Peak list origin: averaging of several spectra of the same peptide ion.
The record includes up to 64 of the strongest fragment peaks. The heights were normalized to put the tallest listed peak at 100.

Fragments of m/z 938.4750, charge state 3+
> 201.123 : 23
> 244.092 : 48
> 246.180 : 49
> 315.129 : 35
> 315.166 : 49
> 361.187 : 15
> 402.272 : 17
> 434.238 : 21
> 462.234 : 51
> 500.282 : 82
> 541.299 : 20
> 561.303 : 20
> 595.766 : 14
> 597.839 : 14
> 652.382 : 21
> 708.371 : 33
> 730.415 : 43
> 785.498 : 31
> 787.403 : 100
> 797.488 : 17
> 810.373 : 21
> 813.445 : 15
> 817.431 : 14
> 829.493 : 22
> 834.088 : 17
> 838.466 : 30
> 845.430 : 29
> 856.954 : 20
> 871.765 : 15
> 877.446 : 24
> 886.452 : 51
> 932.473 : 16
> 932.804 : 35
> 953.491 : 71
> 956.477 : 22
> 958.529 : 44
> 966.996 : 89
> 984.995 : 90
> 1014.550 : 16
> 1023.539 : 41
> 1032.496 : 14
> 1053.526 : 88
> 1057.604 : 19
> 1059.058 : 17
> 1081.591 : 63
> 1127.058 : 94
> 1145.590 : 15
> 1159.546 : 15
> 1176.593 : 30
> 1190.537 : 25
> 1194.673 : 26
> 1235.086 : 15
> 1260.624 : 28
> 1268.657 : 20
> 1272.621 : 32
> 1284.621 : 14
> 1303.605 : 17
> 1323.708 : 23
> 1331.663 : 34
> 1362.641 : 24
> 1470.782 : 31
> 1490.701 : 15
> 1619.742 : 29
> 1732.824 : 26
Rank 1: SLNFVFHGGSGSTAQEIKDSVSYGVVK
Confidence in the match: near certain
Modifications: none
Chemical formula: C125H193N33O41
Monoisotopic mass: 2812.4032 Da
Intensity explained: 52%
Bond coverage: 16 of 26
Source protein: Fructose-bisphosphate aldolase class 2 (fbaA, P0AB71)
Protein positions: 259-285
Taxon: Escherichia coli
Peak annotations:
| m/z | ion |
|---|---|
| 201.12 | b2 |
| 246.18 | y2 |
| 315.17 | b3 |
| 361.19 | NFV internal |
| 402.27 | y4 |
| 434.24 | a4 |
| 462.23 | b4 |
| 541.30 | y10++ |
| 561.30 | b5 |
| 597.84 | y11++ |
| 708.37 | b6 |
| 810.37 | b16++ |
| 817.43 | a7 |
| 838.47 | y8 |
| 845.43 | b7 |
| 871.77 | y25+++ |
| 932.47 | precursor-H2O+++ |
| 932.80 | precursor-NH3+++ |
| 953.49 | y9 |
| 956.48 | y19++ |
| 985.00 | y20++ |
| 1053.53 | y21++ |
| 1081.59 | y10 |
| 1127.06 | y22++ |
| 1176.59 | y23++ |
| 1194.67 | y11 |
| 1235.09 | b24++ |
| 1284.62 | b25++ |
| 1323.71 | y12 |
| 1362.64 | b14 |
| 1490.70 | b15 |
| 1619.74 | b16 |
| 1732.82 | b17 |

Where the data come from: The biological material was derived from Escherichia coli. MS2 fragmentation method: HCD.